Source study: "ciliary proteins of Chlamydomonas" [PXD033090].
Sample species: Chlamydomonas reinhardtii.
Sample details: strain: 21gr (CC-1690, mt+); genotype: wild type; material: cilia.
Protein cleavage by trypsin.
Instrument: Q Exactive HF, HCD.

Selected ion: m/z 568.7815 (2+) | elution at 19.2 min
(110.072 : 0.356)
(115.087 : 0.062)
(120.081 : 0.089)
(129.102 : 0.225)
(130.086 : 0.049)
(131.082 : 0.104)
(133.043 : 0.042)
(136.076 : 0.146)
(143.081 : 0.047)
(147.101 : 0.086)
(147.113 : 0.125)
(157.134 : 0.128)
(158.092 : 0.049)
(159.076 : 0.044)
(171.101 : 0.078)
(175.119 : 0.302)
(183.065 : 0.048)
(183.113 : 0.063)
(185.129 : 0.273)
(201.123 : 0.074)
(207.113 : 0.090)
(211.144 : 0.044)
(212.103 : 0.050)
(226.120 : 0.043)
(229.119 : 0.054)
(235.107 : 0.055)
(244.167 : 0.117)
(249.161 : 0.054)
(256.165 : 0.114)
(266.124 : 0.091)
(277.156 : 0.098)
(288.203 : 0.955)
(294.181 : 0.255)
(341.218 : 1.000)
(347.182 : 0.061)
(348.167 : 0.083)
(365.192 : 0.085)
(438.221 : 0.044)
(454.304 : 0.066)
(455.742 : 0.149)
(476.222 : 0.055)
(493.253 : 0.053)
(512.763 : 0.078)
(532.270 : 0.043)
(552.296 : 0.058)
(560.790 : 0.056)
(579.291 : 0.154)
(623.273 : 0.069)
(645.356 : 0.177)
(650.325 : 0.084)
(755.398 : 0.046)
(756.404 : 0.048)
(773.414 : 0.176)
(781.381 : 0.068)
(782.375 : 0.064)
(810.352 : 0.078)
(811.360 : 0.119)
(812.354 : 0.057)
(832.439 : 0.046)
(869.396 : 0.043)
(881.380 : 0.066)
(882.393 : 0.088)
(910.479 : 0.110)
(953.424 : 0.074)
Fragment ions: [(175.12, "y1"), (579.29, "y5"), (650.33, "y6"), (810.35, "y7"), (881.38, "y8"), (185.13, "b2"), (256.17, "b3"), (158.09, "y1-NH3"), (157.13, "a2"), (133.04, "imm. C(cam)"), (136.08, "imm. Y")]
First choice: LAAAC[+57.0215]APGYSR
Certainty: 0.99
Mods: carbamidomethylation on C5
Calculated mass: 1135.5444 Da
Precursor mass error: +3.5 ppm
Share of listed intensity explained: 18%
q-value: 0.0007
Organism: Chlamydomonas reinhardtii
Observed mass: 1135.548 Da
Order not shown by the fragments: L1-A2, P7-S10
Probably co-isolated: LNHQLEDLR/2 at m/z 569.31, with y2 288.20, b3 365.19, b4 493.25, y4 532.27, y5 645.36, y6 773.41, y7 910.48